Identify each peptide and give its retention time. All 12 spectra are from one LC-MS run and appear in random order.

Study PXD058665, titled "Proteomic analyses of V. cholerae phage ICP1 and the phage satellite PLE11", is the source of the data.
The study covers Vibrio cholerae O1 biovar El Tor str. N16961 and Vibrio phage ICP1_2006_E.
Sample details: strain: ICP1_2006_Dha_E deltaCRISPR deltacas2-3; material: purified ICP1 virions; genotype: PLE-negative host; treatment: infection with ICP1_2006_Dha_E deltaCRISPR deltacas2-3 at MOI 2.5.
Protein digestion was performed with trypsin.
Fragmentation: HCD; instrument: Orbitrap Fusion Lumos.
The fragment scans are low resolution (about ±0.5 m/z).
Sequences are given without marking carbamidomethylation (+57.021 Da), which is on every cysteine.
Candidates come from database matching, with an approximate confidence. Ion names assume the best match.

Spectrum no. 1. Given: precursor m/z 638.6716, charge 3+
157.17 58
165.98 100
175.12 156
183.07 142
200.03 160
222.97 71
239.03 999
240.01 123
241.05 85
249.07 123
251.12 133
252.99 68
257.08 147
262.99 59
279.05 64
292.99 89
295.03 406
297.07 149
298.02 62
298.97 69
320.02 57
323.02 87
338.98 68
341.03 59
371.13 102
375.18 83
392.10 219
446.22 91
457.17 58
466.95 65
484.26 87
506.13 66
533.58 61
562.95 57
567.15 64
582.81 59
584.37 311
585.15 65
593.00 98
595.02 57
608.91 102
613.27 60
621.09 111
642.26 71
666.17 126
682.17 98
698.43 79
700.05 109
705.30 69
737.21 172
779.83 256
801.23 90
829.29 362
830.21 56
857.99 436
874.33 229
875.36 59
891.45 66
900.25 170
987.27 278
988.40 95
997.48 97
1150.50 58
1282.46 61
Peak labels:
y1 175.12
y6 705.30
y8 891.45
y8 2+ 446.22
y10 2+ 584.37
y11 1282.46
y13 2+ 779.83
y14 2+ 829.29
y15 2+ 857.99
b2 200.03
b3 257.08
y4-NH3 484.26
b2-NH3 183.07
b3-H2O 239.03
Top hit: AQGVYLDYIGEGFGLRR - 99%
RT (min): 97.1

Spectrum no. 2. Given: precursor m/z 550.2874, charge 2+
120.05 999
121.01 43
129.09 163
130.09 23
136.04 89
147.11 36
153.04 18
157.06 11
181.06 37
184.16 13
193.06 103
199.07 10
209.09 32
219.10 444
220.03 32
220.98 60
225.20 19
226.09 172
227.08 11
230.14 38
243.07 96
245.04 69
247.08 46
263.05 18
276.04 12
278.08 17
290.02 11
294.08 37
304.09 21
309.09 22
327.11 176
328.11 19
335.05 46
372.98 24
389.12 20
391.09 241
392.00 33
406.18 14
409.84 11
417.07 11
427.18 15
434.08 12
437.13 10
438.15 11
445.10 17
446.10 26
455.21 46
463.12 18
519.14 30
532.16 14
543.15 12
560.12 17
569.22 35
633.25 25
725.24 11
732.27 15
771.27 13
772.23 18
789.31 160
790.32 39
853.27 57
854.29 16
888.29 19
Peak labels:
y1 147.11
y2 294.08
y3 391.09
y4 519.14
y5 633.25
y7 853.27
b2 247.08
b3 304.09
y1-H2O 129.09
b7-NH3 789.31
a2 219.10
immonium Y 136.04
y3 isotope 392.00
b7-NH3 isotope 790.32
y7 isotope 854.29
Top hit: FVGYNKPM[Oxidation]K - 99%
RT (min): 35.9

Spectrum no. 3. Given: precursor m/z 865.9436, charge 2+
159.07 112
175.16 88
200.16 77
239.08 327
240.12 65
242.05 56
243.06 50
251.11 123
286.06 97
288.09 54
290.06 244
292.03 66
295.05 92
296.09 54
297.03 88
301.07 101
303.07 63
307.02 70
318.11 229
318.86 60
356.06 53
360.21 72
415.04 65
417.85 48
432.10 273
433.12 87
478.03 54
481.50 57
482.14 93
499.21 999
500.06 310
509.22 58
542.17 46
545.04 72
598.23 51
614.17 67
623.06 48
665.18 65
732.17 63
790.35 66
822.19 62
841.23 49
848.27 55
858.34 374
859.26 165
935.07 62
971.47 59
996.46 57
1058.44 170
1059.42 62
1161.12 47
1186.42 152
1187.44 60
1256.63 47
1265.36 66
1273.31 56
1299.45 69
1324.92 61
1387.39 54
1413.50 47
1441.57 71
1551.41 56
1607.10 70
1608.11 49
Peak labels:
y1 175.16
y2 303.07
y4 499.21
y5 614.17
y7 858.34
y8 971.47
y9 1058.44
y10 1186.42
b2 318.11
b3 432.10
b4 545.04
y2-NH3 286.06
y4-NH3 482.14
y7-NH3 841.23
b2-NH3 301.07
b3-NH3 415.04
a2 290.06
a6 732.17
immonium W 159.07
b3 isotope 433.12
y4 isotope 500.06
y7 isotope 859.26
y9 isotope 1059.42
y10 isotope 1187.44
Top hit: MWNIQSIPFDPVQR - 99%
RT (min): 104.8

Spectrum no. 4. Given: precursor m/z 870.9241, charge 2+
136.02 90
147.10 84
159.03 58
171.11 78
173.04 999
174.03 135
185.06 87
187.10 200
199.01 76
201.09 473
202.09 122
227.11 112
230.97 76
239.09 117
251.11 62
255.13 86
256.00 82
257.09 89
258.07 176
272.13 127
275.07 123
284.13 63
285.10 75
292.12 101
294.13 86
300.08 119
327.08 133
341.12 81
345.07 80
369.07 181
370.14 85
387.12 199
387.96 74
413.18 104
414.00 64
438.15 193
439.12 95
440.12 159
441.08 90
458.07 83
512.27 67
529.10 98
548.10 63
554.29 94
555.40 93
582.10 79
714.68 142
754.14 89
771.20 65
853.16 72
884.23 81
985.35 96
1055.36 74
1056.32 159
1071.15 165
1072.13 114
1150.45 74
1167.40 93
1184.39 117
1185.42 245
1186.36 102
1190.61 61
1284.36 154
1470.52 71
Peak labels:
y1 147.10
y2 275.07
y3 438.15
y9 1055.36
y10 1184.39
b2 201.09
b3 272.13
b4 387.12
b5 458.07
y2-H2O 257.09
y2-NH3 258.07
y10-NH3 1167.40
b4-H2O 369.07
b5-H2O 440.12
a2 173.04
immonium Y 136.02
b4 isotope 387.96
Top hit: SLADAVEATENSDYKK - 99%
RT (min): 60.2

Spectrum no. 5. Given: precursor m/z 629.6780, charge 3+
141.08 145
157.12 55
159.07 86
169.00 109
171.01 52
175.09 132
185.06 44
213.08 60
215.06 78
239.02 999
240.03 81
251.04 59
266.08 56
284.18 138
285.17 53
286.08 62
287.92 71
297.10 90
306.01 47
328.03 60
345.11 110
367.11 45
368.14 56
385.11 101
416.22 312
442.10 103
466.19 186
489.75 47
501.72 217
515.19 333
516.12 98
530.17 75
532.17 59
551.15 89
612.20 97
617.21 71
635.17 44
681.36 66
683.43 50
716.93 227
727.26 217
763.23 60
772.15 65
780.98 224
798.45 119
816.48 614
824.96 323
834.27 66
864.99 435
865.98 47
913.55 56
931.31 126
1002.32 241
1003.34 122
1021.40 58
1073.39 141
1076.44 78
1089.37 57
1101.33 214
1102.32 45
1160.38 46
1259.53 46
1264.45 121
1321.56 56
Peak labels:
y1 175.09
y3 345.11
y4 416.22
y5 515.19
y8 798.45
y9 913.55
y10 1076.44
y12 2+ 681.36
y13 2+ 716.93
y14 2+ 780.98
y15 2+ 816.48
y16 2+ 864.99
b2 159.07
b10 1089.37
b11 1160.38
b12 1259.53
y1-H2O 157.12
y2-NH3 215.06
b2-H2O 141.08
y7 or b14-H2O 2+ 727.26
y5 isotope 516.12
Top hit: SAPAQAERYDAVLVAIGR - 99%
RT (min): 76.9

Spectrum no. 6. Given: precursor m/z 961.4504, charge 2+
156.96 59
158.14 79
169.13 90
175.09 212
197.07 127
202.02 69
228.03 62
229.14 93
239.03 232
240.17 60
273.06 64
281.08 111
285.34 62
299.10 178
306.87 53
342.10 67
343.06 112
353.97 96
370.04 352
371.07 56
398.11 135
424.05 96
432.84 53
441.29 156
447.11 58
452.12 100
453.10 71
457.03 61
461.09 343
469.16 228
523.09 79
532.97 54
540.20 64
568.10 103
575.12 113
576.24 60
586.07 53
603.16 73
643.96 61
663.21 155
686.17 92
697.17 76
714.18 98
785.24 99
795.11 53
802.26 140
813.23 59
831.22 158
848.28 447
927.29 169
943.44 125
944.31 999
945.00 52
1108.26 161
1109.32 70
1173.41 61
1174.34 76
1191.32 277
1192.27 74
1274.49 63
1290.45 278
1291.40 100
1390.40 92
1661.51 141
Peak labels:
y1 175.09
y4 461.09
y6 663.21
y10 1108.26
b2 197.07
b4 398.11
b5 469.16
b6 568.10
y1-H2O 156.96
y1-NH3 158.14
y2-NH3 273.06
b5-NH3 452.12
a2 169.13
a4 370.04
a5 441.29
a6 540.20
y10 isotope 1109.32
Top hit: VPSNAVVM[Oxidation]SNLMSDGNDR - 98%
RT (min): 56.9

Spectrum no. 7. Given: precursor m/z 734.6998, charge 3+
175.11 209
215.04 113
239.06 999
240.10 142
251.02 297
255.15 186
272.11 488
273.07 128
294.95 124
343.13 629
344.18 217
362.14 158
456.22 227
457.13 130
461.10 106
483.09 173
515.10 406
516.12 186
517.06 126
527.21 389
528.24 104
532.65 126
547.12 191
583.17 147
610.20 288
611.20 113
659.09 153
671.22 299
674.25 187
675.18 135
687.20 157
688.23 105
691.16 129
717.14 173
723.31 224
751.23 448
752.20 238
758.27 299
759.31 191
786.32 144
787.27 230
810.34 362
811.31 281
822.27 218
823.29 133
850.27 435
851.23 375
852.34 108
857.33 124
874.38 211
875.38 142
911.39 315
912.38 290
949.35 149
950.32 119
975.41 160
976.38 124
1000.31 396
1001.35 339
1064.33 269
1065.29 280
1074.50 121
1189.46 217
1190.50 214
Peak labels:
y1 175.11
y2 272.11
y3 343.13
y4 456.22
y5 527.21
y6 674.25
y7 787.27
y8 874.38
y9 975.41
b5 547.12
b7 751.23
b8 850.27
b9 949.35
b10 1064.33
b10 2+ 532.65
y8-NH3 857.33
a8 822.27
y5 isotope 528.24
b7 isotope 752.20
y8 isotope 875.38
y9 isotope 976.38
Top hit: ARM[Oxidation]GDFGVVDYTSLM[Oxidation]ALAPR - 99%
RT (min): 92.4

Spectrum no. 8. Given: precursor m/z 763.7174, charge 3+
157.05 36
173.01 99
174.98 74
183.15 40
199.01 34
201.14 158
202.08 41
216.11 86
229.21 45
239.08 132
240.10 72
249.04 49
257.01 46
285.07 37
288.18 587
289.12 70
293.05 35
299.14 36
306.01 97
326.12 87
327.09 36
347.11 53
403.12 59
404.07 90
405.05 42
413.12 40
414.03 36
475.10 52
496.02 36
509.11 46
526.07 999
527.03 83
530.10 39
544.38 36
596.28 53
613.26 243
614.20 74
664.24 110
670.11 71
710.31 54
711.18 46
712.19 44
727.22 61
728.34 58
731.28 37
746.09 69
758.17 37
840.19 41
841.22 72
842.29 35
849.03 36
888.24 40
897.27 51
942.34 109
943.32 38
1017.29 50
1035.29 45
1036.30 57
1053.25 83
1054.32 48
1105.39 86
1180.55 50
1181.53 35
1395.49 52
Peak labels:
y1 174.98
y2 288.18
y3 403.12
y5 613.26
y6 727.22
y7 841.22
y8 942.34
y9 1105.39
y17 3+ 664.24
b3 299.14
b7 840.19
b8 897.27
y1-H2O 157.05
y5-NH3 596.28
y6-NH3 710.31
b10-H2O 1053.25
y5 isotope 614.20
y7 isotope 842.29
y8 isotope 943.32
Top hit: VAQQFHEGSSIYTNNPLDLR - 99%
RT (min): 72.9

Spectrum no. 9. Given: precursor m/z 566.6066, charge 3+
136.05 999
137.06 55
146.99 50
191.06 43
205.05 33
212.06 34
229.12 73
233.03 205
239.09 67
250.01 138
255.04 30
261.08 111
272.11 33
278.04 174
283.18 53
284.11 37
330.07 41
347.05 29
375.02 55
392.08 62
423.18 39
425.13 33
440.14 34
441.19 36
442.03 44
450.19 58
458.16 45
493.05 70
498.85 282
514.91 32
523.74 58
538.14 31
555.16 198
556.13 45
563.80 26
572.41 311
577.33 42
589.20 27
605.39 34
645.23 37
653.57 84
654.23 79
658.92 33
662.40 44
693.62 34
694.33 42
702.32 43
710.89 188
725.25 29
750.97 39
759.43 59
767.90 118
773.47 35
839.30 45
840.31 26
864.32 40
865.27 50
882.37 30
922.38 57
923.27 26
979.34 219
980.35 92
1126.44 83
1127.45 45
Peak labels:
y2 272.11
y3 458.16
y7 882.37
y9 2+ 498.85
y11 2+ 653.57
y12 2+ 710.89
y13 2+ 767.90
b2 278.04
b3 392.08
y2-NH3 255.04
y3-H2O 440.14
y3-NH3 441.19
y5-NH3 694.33
y8-NH3 922.38
y9-NH3 979.34
b2-NH3 261.08
a2 250.01
b4 or y4 555.16
y10 2+ or b10 2+ 572.41
b10-NH3 or y10-NH3 1126.44
immonium Y 136.05
y8-NH3 isotope 923.27
y9-NH3 isotope 980.35
Top hit: YNNYFGGGNRPWRP - 99%
RT (min): 64.8

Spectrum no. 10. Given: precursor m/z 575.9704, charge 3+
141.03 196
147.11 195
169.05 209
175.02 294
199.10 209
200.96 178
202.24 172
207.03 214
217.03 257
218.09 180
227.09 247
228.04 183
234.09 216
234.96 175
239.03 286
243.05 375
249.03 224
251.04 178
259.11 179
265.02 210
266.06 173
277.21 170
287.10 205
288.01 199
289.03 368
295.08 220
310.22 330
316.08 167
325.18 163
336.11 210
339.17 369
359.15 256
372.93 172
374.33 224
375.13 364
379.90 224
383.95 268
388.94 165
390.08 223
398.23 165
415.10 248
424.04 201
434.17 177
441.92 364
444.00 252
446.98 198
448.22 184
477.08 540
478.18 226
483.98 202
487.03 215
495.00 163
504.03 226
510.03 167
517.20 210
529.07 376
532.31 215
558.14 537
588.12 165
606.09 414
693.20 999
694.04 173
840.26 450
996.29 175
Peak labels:
y1 175.02
y3 390.08
y4 477.08
y4 2+ 239.03
y5 606.09
y6 693.20
y7 840.26
y9 996.29
b3 375.13
b9 2+ 517.20
y5-H2O 588.12
a2 234.09
y4 isotope 478.18
y6 isotope 694.04
Top hit: NFLELLGVFSESNTR - 99%
RT (min): 153.9

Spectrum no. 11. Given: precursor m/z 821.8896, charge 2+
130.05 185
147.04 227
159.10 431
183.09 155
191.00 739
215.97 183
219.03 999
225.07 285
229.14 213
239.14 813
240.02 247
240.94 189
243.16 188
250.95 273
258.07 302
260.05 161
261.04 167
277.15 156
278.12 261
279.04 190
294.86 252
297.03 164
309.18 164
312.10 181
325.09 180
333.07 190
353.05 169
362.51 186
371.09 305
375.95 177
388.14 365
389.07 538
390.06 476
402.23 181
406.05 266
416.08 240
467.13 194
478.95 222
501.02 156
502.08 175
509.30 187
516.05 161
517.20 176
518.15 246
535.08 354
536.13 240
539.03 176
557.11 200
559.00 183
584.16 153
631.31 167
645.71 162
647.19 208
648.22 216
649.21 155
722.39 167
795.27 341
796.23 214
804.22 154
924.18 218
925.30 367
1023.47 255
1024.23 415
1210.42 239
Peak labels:
y1 147.04
y2 278.12
y4 535.08
y5 648.22
y6 795.27
y8 1023.47
b2 219.03
b3 333.07
y1-NH3 130.05
y2-H2O 260.05
y2-NH3 261.04
y3-H2O 388.14
y4-H2O 517.20
y4-NH3 518.15
b4-H2O 416.08
a2 191.00
y3 or a4 406.05
immonium W 159.10
y6 isotope 796.23
Top hit: M[Oxidation]ANTWVEFLEQMK - 99%
RT (min): 117.3

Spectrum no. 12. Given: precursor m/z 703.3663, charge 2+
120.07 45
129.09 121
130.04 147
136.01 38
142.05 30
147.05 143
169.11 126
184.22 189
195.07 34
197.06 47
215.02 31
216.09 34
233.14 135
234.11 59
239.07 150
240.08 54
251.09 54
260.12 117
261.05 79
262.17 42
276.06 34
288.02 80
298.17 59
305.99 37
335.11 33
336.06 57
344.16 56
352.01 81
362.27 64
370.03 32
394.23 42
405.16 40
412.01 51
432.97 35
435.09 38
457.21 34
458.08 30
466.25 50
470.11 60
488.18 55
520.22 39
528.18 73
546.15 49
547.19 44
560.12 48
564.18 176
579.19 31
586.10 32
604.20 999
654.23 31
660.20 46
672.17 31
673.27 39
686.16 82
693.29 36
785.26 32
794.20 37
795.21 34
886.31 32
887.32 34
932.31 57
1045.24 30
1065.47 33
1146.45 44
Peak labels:
y1 147.05
y2 260.12
y5 579.19
y6 693.29
y7 794.20
b3 362.27
b10 1146.45
y1-H2O 129.09
y1-NH3 130.04
y10-H2O 2+ 564.18
b3-H2O 344.16
b4-H2O 457.21
a2 233.14
Top hit: M[Oxidation]ITLHTNFGDIK - 99%
RT (min): 66.1